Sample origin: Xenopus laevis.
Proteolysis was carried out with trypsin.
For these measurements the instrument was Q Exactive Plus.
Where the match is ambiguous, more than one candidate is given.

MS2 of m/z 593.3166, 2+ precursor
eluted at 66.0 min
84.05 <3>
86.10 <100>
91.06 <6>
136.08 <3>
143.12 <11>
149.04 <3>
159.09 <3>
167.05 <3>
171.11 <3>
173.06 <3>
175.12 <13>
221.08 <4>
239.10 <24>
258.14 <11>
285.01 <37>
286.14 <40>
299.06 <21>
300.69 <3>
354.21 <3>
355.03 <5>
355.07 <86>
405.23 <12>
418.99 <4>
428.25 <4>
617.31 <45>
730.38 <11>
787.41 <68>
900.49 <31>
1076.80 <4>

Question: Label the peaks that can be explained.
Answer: y1 +R (175.12); y3 +MV (405.23); y5 +PD (617.31); y7 +GL (787.41); y8 +L (900.49); b2 +DG (173.06); b3 +L (286.14); a3 (258.14); internal GL-CO (143.12); internal GL (171.11); immonium L/I (86.10)

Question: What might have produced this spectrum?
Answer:
1) DGLLGLPDMVR (secure, 99%)

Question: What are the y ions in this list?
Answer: y1, y3, y5, y7 and y8.

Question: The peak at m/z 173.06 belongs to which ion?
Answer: It is b2 at m/z 173.06: the first 2 residues (DG), charge 1+.

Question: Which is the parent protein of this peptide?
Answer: Ubiquitin carboxyl-terminal hydrolase (usp5.S, A0A8J0T4P2), residues 133 to 143; number of other genes with the same peptide: 1.